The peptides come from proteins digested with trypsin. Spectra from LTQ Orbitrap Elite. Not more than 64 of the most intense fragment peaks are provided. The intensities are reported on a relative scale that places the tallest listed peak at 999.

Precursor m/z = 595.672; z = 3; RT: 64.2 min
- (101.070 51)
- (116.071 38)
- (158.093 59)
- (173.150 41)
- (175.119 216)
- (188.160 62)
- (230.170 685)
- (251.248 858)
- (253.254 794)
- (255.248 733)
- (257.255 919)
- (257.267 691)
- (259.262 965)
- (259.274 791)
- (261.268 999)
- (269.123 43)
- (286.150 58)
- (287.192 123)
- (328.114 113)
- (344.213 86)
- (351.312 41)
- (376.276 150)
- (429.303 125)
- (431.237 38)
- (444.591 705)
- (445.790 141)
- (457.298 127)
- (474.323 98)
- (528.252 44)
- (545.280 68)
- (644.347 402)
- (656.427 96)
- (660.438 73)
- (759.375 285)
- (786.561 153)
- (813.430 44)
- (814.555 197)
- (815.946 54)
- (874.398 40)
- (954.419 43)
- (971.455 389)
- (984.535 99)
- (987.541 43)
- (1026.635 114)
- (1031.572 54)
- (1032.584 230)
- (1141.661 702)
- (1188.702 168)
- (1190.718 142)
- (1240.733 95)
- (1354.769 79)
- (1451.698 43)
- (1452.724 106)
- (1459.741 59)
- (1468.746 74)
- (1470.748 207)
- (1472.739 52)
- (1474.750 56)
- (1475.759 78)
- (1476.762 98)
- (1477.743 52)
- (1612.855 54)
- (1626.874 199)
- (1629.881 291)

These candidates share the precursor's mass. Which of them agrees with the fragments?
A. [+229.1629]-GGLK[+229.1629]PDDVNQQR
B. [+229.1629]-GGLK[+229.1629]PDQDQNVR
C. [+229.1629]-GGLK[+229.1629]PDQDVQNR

A, i.e. [+229.1629]-GGLK[+229.1629]PDDVNQQR. How many b and y ions match? 15 for A, 9 for B and 9 for C.

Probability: 99%
Peak annotations:
  175.119 y1
  431.237 y3
  545.280 y4
  644.347 y5
  759.375 y6
  874.398 y7
  971.455 y8
  287.192 b1
  344.213 b2
  457.298 b3
  814.555 b4
  1026.635 b6
  1141.661 b7
  1240.733 b8
  1354.769 b9
  158.093 y1-NH3
  286.150 y2-NH3
  528.252 y4-NH3
  954.419 y8-NH3
  429.303 a3
  786.561 a4
  328.114 internal PDD
  101.070 immonium Q
  230.170 cleaved tag